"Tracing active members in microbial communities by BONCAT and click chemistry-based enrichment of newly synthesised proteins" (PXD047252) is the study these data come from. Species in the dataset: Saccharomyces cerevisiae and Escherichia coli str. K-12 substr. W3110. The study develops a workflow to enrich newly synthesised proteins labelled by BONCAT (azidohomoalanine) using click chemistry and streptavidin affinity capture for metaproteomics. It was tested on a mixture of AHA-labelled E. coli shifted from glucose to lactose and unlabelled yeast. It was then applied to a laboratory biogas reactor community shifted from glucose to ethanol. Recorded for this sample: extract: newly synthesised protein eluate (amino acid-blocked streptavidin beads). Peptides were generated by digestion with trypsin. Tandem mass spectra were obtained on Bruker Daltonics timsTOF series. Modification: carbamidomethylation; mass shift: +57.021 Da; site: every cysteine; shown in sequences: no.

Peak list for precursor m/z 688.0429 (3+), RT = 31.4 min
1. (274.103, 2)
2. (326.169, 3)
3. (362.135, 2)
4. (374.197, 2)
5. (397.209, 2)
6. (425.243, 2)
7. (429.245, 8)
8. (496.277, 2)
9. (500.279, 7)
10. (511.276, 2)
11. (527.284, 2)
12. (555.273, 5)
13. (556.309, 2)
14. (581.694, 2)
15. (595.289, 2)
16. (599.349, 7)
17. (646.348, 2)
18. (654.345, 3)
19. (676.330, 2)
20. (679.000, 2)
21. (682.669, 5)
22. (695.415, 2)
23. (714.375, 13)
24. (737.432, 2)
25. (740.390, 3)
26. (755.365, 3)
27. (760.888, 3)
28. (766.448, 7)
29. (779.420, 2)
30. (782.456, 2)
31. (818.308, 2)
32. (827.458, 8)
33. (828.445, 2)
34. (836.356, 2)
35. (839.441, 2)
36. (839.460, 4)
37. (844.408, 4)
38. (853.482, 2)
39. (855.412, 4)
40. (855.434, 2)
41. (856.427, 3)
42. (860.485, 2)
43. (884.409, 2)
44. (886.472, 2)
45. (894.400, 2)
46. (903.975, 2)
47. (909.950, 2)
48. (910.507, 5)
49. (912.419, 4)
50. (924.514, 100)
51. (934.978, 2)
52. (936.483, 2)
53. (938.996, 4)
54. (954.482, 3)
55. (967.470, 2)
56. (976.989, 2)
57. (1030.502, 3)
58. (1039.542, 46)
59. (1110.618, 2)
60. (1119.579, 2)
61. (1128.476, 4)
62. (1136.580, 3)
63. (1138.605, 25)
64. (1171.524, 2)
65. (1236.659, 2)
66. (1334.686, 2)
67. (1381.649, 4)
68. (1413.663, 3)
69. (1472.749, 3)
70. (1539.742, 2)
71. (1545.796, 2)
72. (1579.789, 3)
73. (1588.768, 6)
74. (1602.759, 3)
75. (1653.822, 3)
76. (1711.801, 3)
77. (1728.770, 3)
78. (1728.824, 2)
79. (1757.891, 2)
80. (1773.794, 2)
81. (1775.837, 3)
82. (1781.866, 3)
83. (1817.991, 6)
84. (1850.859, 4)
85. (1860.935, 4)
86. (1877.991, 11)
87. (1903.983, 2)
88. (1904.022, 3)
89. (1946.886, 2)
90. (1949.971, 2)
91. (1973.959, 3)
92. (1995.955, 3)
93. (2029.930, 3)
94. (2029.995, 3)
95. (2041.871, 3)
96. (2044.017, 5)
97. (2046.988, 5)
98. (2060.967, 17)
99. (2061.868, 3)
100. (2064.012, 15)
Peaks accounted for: internal SGE = 274.103; internal EVP = 326.169; y4 = 429.245; internal PLDVA = 496.277; y5 = 500.279; b11-H2O++ = 511.276; internal PLASGE = 555.273; y6 = 599.349; b7 = 695.415; y7 = 714.375; b8 = 766.448; y8 = 827.458; b9 = 853.482; b10 = 910.507; y9 = 924.514; b11 = 1039.542; a12 = 1110.618; b12 = 1138.605; b16-NH3 = 1545.796; y19-NH3 = 1860.935; y19 = 1877.991
Candidate: ALDGKPLASGEVPLDVAPQGK
Certainty: 99%
Other candidates: nothing close
Chemical formula: C91H152N24O30
Calculated mass: 2061.1106 Da
Precursor error: -1.8 ppm
Share of listed intensity explained: 52%
Bonds covered: 12 of 20
Protein match: Beta-galactosidase (lacZ, Q8X685)
Termini: one end was not made by the enzyme
Residues the ladder does not order: A1-L2, D3-L7, P18-K21